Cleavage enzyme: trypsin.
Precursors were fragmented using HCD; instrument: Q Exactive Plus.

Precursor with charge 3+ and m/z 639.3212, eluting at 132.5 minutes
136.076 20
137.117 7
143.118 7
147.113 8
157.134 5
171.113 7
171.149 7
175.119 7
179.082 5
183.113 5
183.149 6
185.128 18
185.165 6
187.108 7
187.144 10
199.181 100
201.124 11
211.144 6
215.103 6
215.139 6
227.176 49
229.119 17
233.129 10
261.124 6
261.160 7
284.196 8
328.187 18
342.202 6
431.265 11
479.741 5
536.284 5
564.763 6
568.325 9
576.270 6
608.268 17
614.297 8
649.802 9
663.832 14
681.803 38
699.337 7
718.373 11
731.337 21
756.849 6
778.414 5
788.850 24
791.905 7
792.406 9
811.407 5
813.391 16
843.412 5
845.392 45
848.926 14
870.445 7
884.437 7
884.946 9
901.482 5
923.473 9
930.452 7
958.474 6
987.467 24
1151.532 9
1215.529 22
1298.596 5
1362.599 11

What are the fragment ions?
y1: 185.128
internal DV-CO: 187.108
a2: 199.181
internal LD-CO: 201.124
internal DV: 215.103
b2: 227.176
internal LD: 229.119
y2: 284.196
internal LDV: 328.187
internal ILD: 342.202
y3: 431.265
y4: 568.325
y9-CH4SO²⁺: 576.270
y9²⁺: 608.268
y10-CH4SO²⁺: 649.802
y10²⁺: 681.803
y11-CH4SO²⁺: 699.337
y11²⁺: 731.337
y12-CH4SO²⁺: 756.849
y12²⁺: 788.850
y13-CH4SO²⁺: 813.391
y6: 843.412
y13²⁺: 845.392
y8-CH4SO: 923.473
y7: 930.452
prec²⁺: 958.474
y8: 987.467
y9-CH4SO: 1151.532
y9: 1215.529
y10-CH4SO: 1298.596
y10: 1362.599

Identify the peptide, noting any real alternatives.
* LILDVFC[+125.0477]GSQM[+15.9949]HFVR[+10.0083] | secure, 99%

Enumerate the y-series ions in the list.
y1, y2, y3, y4, y6, y7, y8, y9, y10, y11, y12 and y13.

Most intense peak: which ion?
m/z 199.181 = a2; the first 2 residues (LI), charge 1+, minus CO.

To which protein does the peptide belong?
Glucose-6-phosphate 1-dehydrogenase (G6pd, P12646), residues 445 to 459.

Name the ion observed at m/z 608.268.
The peak at m/z 608.268 is the ion y9²⁺, which here means the last 9 residues (CGSQMHFVR), charge 2+.